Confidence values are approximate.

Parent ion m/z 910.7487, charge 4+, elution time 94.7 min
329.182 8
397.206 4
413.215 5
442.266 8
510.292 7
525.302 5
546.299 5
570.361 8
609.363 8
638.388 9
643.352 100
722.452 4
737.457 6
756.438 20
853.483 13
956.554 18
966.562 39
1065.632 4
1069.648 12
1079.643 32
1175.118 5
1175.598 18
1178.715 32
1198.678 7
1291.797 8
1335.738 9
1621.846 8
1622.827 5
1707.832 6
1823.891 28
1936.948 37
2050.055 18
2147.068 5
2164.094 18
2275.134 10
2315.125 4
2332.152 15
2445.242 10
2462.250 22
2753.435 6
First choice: ISQLKPGEILVIGQNLLSDNGDHELSLLPSGNLR
Confidence in the match: 0.99
PTMs: none | Chemical formula: C159H267N45O52 | Calculated mass: 3638.9632 Da | Mass error: +0.7 ppm | Explained intensity: 79% | Observed mass: 3638.966 Da | Order not fixed by the main ion series: I1-Q3, P6-E8, G13-Q14, S18-D22, E24-L25, S26-L27, S30-R34
Peak identities:
643.35,y6+
966.56,b9+
1079.64,b10+
1178.72,b11+
1823.89,y17+
2462.25,y23+
756.44,y7+
2164.09,y20+
2050.06,y19+
956.55,y9+
2332.15,y22-NH3+
853.48,b8+
2275.13,y21-NH3+
2445.24,y23-NH3+
1335.74,y12+
442.27,b4+
609.36,int PGEILV
1291.80,b12+
329.18,b3+
570.36,b5+
510.29,int PGEIL
1198.68,y11+
2753.44,b26-H2O+
413.22,int IGQN
2147.07,y20-NH3+
546.30,y5+
397.21,int PGEI

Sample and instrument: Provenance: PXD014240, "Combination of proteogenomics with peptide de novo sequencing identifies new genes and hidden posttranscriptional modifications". organism=Sordaria macrospora. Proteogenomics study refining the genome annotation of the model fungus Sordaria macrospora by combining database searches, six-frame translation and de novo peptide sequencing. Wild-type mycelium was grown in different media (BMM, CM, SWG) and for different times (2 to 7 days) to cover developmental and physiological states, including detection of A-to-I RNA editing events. Sample conditions: strain: R19027 (wild type); genotype: wild type; genome: PRJNA391581; material: mycelium; time: 7 days; medium: BMM liquid medium; method: trypsin digestion, pH 8. Proteins were subjected to digestion with trypsin.